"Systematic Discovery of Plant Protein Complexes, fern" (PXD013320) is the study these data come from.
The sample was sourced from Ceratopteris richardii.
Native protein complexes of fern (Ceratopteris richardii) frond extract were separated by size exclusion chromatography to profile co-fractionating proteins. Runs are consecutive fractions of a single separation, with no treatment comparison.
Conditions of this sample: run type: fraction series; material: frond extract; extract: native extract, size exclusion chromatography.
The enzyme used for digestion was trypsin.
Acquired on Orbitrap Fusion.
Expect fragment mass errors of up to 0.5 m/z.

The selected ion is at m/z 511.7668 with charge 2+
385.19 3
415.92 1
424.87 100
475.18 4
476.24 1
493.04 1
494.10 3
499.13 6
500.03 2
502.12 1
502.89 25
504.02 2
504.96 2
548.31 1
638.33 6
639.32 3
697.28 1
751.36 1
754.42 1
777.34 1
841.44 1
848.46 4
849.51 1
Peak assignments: y4 at 475.18, y5 +Y at 638.33, y7 2+ +PI at 424.87, b4 at 385.19, b5 +Y at 548.31, b7 +TQ at 777.34, parent-H2O 2+ at 502.89, y4 13C at 476.24, y5 13C at 639.32
Candidates:
1. SSPIYTQAR [0.99]
Calculated mass: 1021.5193 Da
Intensity explained: 83%
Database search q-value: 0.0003
Protein match: Glucose-1-phosphate adenylyltransferase (KP509_04G056800, A0A8T2UX83)
Measured neutral mass: 1021.519 Da